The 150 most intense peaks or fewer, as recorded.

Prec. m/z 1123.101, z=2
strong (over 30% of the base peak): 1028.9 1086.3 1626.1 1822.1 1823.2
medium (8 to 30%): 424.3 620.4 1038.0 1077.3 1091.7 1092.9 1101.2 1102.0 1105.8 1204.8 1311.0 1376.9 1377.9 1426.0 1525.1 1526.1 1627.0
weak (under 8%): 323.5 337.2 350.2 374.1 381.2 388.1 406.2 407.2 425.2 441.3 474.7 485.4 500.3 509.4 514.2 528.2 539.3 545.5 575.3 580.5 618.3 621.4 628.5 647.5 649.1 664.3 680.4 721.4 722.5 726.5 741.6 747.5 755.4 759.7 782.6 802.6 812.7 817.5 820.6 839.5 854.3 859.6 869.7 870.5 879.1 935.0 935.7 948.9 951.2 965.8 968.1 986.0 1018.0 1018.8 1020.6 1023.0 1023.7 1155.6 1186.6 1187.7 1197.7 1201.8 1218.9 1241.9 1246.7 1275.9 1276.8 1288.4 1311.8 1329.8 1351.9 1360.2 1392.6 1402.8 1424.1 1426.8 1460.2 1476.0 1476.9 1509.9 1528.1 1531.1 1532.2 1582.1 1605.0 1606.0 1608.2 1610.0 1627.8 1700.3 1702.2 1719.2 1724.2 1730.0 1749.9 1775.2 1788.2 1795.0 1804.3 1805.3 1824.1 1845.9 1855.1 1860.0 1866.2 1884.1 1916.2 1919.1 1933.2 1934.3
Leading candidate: ALQSAGLEVTAIRDVTPVPHNG (prob. 0.99)
Mods: none; Elemental formula: C97H161N29O32; Explained intensity: 53%; Bond coverage: 14 of 21; Taxon: Staphylococcus aureus; Specificity: one end was not made by the enzyme; Residues the ladder does not order: A1-Q3, S4-A5, G6-L7, P17-V18, P19-H20, N21-G22
Peaks accounted for:
y4	424.3
y4 isotope	425.2
y6	620.4
y6 isotope	621.4
y7	721.4
y7 isotope	722.5
y8-18	802.6
y8	820.6
y9	935.7
b11-18	1023.7
b20(2+)	1028.9
y10	1091.7
y10 isotope	1092.9
y11	1204.8
y12	1275.9
y12 isotope	1276.8
b13	1311.0
y13	1376.9
b14	1426.0
b14 isotope	1426.8
y14	1476.0
y14 isotope	1476.9
b15	1525.1
b15 isotope	1526.1
y15	1605.0
b16-18	1608.2
b16	1626.1
b16 isotope	1627.0
y17	1775.2
b18	1822.1
b18 isotope	1823.2
y19-17	1916.2
y19	1933.2
y19 isotope	1934.3

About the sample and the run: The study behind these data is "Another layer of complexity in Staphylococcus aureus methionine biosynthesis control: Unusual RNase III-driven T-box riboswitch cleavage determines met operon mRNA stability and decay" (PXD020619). Source species: Staphylococcus aureus subsp. aureus str. Newman. Proteins were subjected to digestion with trypsin. Fragments were measured at unit resolution, so match them within 0.5 m/z.